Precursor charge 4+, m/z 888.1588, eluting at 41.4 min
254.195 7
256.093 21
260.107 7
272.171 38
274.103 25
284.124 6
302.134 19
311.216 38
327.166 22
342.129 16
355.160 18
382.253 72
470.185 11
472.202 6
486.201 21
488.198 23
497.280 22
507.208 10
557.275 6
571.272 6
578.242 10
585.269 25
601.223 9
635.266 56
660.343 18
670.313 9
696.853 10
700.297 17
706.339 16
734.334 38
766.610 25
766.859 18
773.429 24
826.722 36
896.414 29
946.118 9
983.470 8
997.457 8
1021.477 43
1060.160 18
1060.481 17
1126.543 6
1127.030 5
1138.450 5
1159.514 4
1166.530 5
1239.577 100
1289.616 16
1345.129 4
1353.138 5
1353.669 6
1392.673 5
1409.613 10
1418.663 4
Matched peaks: 696.853 = y12²⁺, 983.470 = y18²⁺, 1126.543 = y21²⁺, 1239.577 = y23²⁺, 826.722 = y23³⁺, 1353.138 = y25²⁺, 1418.663 = y26²⁺, 946.118 = y26³⁺, 1021.477 = y28³⁺, 274.103 = b3, 488.198 = b5, 256.093 = b3-H2O, 355.160 = b4-H2O, 470.185 = b5-H2O, 284.124 = internal-DSV-H2O, 302.134 = internal-DSV, 342.129 = internal-DPE, 486.201 = internal-PEMQ, 585.269 = internal-PEMQV
Proposed peptide: ADSVDPEMQVPENTASKGEGDAKERDLESTSEK, 0.90
Modifications: none | Calculated monoisotopic mass: 3548.6060 Da | Intensity explained: 40% | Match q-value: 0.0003 | Protein match: Nuclear receptor corepressor 1 (Ncor1, Q60974) | Species: Mus musculus | Measured neutral mass: 3548.606 Da | Order not fixed by the main ion series: A1-S3, V4-D5, P6-E7, Q9-V10, P11-E12, N13-A15, S16-D21, A22-K33

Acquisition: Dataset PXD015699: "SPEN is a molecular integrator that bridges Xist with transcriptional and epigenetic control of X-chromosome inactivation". This sample is of Mus musculus origin. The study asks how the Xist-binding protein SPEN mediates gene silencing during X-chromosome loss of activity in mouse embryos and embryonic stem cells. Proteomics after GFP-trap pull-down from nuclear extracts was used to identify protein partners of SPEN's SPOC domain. Experimental condition: material: nuclear extract; extract: GFP-trap immunoprecipitate. The proteins underwent trypsin digestion. Acquisition: HCD on Q Exactive HF-X.